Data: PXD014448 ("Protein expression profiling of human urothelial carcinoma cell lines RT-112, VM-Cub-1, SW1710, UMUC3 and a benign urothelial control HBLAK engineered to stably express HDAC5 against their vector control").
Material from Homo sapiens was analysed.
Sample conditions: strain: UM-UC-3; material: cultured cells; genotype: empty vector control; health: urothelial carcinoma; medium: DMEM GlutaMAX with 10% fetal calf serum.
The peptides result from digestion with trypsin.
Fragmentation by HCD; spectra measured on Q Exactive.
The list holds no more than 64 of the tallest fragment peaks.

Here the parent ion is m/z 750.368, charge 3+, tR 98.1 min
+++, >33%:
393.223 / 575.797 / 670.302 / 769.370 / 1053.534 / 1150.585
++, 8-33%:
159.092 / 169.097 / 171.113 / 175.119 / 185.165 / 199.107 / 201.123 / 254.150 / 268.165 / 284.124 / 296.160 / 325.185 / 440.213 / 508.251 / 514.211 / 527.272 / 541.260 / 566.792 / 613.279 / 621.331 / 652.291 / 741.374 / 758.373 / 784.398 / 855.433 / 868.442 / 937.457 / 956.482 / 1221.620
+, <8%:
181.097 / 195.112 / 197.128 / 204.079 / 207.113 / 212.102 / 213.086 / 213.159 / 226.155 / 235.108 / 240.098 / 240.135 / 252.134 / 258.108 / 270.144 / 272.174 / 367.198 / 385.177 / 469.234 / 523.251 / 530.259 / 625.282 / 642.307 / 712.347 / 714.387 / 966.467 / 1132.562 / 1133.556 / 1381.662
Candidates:
1. [Carbamidomethyl]-VPADTEVVC[Carbamidomethyl]APPTAYIDFAR - medium, 75%
Annotated peaks: 670.302 b6, 769.370 b7, 1150.585 y10, 575.797 y10^2+, 1053.534 y9, 393.223 y3, 956.482 y8, 784.398 y6, 855.433 y7, 175.119 y1, 652.291 b6-18, 868.442 b8, 527.272 y9^2+, 541.260 b5, 169.097 int PA, 621.331 y5, 254.150 b2, 440.213 b4, 514.211 int PADTE, 613.279 int PADTEV, 1221.620 y11, 284.124 int PAD, 325.185 b3, 171.113 int PT-28, 199.107 int PT, 508.251 y4, 741.374 a7, 296.160 int PPT, 566.792 y10-18^2+, 367.198 int APPT, 1381.662 y12, 642.307 a6, 252.134 int PTA-18, 1133.556 y10-17, 195.112 int PP, 226.155 a2, 523.251 b5-18, 207.113 int AY-28, 235.108 int AY, 270.144 int PTA, 181.097 int PT-18, 530.259 int PPTAY